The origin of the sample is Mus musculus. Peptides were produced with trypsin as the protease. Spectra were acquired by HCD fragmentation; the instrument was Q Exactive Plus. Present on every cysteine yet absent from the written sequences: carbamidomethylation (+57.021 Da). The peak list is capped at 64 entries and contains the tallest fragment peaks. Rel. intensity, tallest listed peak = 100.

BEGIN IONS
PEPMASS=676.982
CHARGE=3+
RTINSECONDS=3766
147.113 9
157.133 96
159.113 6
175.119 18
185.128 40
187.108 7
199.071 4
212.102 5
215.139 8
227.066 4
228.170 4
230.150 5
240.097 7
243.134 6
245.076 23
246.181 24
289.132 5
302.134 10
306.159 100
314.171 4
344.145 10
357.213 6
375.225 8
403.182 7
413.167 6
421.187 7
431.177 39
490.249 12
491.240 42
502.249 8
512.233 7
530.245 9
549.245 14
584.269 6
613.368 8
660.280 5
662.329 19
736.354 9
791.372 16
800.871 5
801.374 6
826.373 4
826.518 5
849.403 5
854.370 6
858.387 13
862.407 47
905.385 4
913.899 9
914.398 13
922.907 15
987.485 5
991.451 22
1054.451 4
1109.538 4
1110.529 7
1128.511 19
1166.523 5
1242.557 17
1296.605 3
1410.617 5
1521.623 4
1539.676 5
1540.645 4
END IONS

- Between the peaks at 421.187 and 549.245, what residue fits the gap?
  Gap 128.058: glutamine (Q), residue mass 128.059.

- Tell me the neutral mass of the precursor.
  The value is 2027.924 Da, the product of (m/z − 1.00728) and 3.

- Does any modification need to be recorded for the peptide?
  Yes, this peptide carries deamidation on Q12.

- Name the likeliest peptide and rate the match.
  1. ALEDETKNHEAQ[+0.9840]IQDMR, probability 99%

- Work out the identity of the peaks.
  306.159 [y2]; 157.133 [a2]; 862.407 [y7]; 185.128 [b2]; 245.076 [internal-ED]; 991.451 [y8]; 1128.511 [y9]; 662.329 [y5]; 175.119 [y1]; 1242.557 [y10]; 791.372 [y6]; 922.907 [y15++]; 549.245 [y4]; 858.387 [y14++]; 914.398 [y15-NH3++]; 913.899 [y15-H2O++]; 736.354 [y12++]; 215.139 [internal-LE-CO]; 421.187 [y3]; 801.374 [y13++ iso1]; 243.134 [internal-LE]; 584.269 [b10++]; 230.150 [internal-TK]; 800.871 [y13++]; 289.132 [y2-NH3]; 314.171 [b3]; 227.066 [internal-ED-H2O]

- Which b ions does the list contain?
  b2, b3 and b10.

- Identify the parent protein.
  Myosin-10 (Myh10, Q61879), residues 1182 to 1198.

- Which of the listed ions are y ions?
  y1, y2, y3, y4, y5, y6, y7, y8, y9, y10, y12, y13, y14 and y15.